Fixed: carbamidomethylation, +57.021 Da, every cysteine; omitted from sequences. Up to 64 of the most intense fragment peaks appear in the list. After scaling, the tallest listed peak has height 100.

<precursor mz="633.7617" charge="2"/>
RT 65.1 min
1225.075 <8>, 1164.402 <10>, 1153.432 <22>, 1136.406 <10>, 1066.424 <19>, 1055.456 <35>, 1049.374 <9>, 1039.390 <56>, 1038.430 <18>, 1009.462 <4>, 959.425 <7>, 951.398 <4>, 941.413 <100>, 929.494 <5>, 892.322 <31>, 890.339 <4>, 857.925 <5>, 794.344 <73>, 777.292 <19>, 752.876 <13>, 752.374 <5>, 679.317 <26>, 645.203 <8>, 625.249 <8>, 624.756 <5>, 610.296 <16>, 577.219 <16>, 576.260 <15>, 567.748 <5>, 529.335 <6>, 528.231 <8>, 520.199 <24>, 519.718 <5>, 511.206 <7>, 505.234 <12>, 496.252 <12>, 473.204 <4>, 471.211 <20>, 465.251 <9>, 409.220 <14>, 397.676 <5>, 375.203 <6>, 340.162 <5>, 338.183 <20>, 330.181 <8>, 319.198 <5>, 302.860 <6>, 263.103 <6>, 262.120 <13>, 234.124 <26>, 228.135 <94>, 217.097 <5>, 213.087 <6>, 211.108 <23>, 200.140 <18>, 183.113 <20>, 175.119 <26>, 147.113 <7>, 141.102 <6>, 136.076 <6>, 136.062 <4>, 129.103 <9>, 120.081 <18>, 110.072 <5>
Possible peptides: {"INFDS[Phospho]NSAYR": "secure"}
Modified residues: phosphorylation on S5
Chemical formula: C51H76N15O21P
Error: +0.8 ppm
Intensity explained: 75%
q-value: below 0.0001
Protein: Succinate--CoA ligase [ADP-forming] subunit beta, mitochondrial (SUCLA2, Q9P2R7)
Protein positions: 275-284
Stretches of unproven order: none
Peak assignments:
941.41 → y8-H3PO4
228.14 → b2
794.34 → y7-H3PO4
1039.39 → y8
1055.46 → y9-H3PO4
892.32 → y7
175.12 → y1
679.32 → y6-H3PO4
234.12 → int NF-CO
520.20 → y8++
211.11 → b2-NH3
1153.43 → y9
338.18 → y2
471.21 → y8-H3PO4++
777.29 → y6
120.08 → immonium F
200.14 → a2
577.22 → y9++
610.30 → y5
409.22 → y3
262.12 → int NF
496.25 → y4
1136.41 → y9-NH3
625.25 → p-NH3++
528.23 → y9-H3PO4++
263.10 → int FD
136.08 → immonium Y
375.20 → b3
340.16 → y6-H3PO4++
624.76 → p-H2O++
397.68 → y7-H3PO4++
473.20 → b4-NH3

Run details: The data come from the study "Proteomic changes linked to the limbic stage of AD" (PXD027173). The sample was prepared from Homo sapiens. The sample: material: brain tissue, entorhinal cortex; clinical group: Alzheimer's disease (Braak stage III-IV); extract: Fe(III)-IMAC phosphopeptide enrichment. Peptides were produced with trypsin as the protease. Fragmentation was carried out by HCD, with Q Exactive HF as the instrument.